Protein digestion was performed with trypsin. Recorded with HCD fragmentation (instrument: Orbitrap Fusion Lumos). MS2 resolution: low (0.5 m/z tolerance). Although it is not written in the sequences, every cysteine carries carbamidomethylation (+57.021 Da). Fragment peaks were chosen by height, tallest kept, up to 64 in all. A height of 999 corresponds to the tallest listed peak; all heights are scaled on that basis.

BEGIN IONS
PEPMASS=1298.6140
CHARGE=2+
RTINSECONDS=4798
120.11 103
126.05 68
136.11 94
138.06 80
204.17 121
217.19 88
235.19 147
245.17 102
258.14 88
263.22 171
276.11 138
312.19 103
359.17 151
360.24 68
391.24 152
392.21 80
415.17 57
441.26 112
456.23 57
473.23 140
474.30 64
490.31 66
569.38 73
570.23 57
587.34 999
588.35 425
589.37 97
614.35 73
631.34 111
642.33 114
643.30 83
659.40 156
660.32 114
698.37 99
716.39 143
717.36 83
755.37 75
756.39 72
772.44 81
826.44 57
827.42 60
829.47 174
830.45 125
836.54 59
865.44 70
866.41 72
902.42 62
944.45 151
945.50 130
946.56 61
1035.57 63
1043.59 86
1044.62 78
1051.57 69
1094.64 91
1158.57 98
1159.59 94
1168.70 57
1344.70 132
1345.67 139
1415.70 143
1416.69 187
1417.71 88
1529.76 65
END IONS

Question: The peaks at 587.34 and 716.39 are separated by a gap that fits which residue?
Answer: Difference 129.05, in line with glutamate (E) (residue mass 129.04).

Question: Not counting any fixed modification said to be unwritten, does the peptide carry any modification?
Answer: No, nothing to report.

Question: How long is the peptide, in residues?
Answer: Its length is 22 residues.

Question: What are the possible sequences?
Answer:
  YVFPFNNWIAGEDVDLEPVDEK [very high]

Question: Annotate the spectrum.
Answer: y2 (276.11) | y3 (391.24) | y4 (490.31) | y5 (587.34) | y6 (716.39) | y7 (829.47) | y8 (944.45) | y9 (1043.59) | y10 (1158.57) | y12 (1344.70) | y13 (1415.70) | b2 (263.22) | y2-H2O (258.14) | y4-NH3 (473.23) | y5-H2O (569.38) | y6-H2O (698.37) | b2-H2O (245.17) | b7-NH3 (865.44) | b8-NH3 (1051.57) | a2 (235.19) | F immonium (120.11) | y5 isotope (588.35) | y6 isotope (717.36) | y12 isotope (1345.67)

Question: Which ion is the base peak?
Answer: The peak at m/z 587.34 comes from y5, that is, the last 5 residues (PVDEK), charge 1+.